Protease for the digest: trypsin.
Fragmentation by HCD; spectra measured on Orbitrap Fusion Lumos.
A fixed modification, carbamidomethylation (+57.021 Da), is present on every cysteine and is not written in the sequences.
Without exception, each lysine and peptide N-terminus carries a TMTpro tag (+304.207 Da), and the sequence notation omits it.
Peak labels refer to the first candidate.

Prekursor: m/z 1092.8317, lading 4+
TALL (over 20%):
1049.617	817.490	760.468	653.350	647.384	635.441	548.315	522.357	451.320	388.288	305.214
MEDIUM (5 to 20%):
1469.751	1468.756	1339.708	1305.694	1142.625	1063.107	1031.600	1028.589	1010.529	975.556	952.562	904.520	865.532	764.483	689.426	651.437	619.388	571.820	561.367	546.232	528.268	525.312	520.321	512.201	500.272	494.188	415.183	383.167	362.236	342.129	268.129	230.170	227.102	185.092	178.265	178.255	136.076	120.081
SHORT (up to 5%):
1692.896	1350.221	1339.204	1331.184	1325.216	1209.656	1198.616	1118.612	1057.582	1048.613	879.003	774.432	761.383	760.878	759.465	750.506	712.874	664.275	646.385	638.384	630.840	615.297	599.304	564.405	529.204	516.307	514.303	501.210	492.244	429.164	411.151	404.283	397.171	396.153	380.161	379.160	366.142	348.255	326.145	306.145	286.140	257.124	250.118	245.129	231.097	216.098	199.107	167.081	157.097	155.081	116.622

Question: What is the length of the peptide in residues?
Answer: 31 residues in total.

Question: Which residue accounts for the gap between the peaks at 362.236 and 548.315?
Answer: Peak-to-peak difference 186.079; matches tryptophan (W), residue mass 186.079.

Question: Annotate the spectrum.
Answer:
120.081 imm(F)
136.076 imm(Y)
155.081 int. GP
157.097 int. PS-CO
167.081 int. PS-H2O
185.092 int. PS
199.107 int. PE-CO
216.098 int. SQ
227.102 int. PE
231.097 int. TE
257.124 int. QQ
268.129 int. PST-H2O
286.140 int. PST
305.214 whole tag
306.145 int. SFA
326.145 int. PNN
342.129 int. PED
362.236 b1
383.167 int. GPNN
415.183 int. PSTE
429.164 int. PEDS
451.320 y1
516.307 y7-H2O²⁺
520.321 a2
522.357 y2
525.312 y7²⁺
528.268 int. PSTEL
548.315 b2
561.367 int. QK
599.304 int. PSTELA
619.388 a3
635.441 y3
647.384 b3
689.426 int. QQK
760.468 b4
764.483 y4
774.432 int. KPED
817.490 b5
865.532 y5
952.562 y6
1028.589 b7
1031.600 y7-H2O
1049.617 y7
1142.625 b8
1305.694 b9
1325.216 y19-NH3²⁺
1339.204 b18²⁺
1339.708 b18²⁺ 13C
1468.756 b10
1469.751 b10 13C

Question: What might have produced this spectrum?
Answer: GWVLGPNNYYSFASQQQKPEDSTIPSTELAK (confident)

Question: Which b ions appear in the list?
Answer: b1, b2, b3, b4, b5, b7, b8, b9, b10 and b18.

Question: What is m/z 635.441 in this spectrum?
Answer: Ion: y3. m/z: 635.441. Corresponds to the last 3 residues (LAK), charge 1+.